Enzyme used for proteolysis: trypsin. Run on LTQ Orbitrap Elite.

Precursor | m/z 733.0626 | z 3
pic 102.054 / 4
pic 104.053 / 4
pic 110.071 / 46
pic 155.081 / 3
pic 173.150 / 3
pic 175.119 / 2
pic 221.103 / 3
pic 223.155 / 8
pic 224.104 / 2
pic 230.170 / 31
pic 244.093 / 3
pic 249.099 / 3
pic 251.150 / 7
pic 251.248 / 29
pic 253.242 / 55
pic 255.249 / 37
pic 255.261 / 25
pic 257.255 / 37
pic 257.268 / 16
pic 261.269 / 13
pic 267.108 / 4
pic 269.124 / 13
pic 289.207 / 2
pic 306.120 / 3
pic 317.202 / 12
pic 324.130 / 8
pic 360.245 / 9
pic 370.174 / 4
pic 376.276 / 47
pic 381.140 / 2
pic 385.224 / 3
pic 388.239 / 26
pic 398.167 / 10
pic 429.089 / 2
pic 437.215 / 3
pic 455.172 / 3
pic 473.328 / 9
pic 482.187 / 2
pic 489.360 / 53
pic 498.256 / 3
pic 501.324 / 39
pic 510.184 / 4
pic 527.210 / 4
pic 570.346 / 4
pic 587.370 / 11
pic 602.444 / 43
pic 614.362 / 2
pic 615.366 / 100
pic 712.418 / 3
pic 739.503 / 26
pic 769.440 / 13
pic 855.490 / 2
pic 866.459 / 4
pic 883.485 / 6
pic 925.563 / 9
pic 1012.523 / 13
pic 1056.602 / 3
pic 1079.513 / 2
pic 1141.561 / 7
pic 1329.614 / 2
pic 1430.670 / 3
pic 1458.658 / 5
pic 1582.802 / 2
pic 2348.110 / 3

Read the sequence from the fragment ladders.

The 3+ precursor ion, m/z 733.0626, has neutral mass 2196.166 Da.

With water plus a proton (19.018) as the starting point, the y ladder from the C-terminus reads:
y1 376.276: +357.258 = K(+229.16)
y2 489.360: +113.084 = L/I
y3 602.444: +113.084 = L/I
y4 739.503: +137.059 = H
y(n) 925.563: +186.060 = possibly W, or A + D, or E + G (order not shown)
y(n) 1056.602: +131.039 = M
y(n) 1582.802: +526.200 = a gap of unknown composition
Subtracting the last y ion from MH+: 614.37 = a gap of unknown composition

For the b series, read from the N-terminus and start from a proton (1.007):
b1 317.202: +316.195 = S with the terminal +229.16
b2 388.239: +71.037 = A
b3 501.324: +113.085 = L/I
b4 615.366: +114.042 = N
b5 712.418: +97.052 = P
b6 769.440: +57.022 = G
b7 883.485: +114.045 = N
b8 1012.523: +129.038 = E
b9 1141.561: +129.038 = E

These singly charged ions give only part of the sequence: (+229.16)-SALNPGNEEM<186.060>HLLK(+229.16). L is written for L/I.

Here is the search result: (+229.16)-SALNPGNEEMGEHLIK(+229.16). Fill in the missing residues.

GE accounts for the 186.060 gap (calc. 186.064).
Peptide mass: 2196.161 Da (calculated).

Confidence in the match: 99%
Annotation:
102.054	imm. E
104.053	imm. M
110.071	imm. H
155.081	int PG
223.155	int HL-CO
230.170	intact tag
244.093	int NE
249.099	int EH-H2O
251.150	int HL
267.108	int EH
269.124	int NPG
289.207	a1
306.120	int GEH-H2O
317.202	b1
324.130	int GEH
360.245	a2
376.276	y1
388.239	b2
398.167	int PGNE
437.215	int GEHL
455.172	int MGEH
473.328	a3
489.360	y2
501.324	b3
527.210	int PGNEE
587.370	a4
602.444	y3
615.366	b4
712.418	b5
739.503	y4
769.440	b6
855.490	a7
866.459	b7-NH3
883.485	b7
925.563	y6
1012.523	b8
1056.602	y7
1141.561	b9
1582.802	y12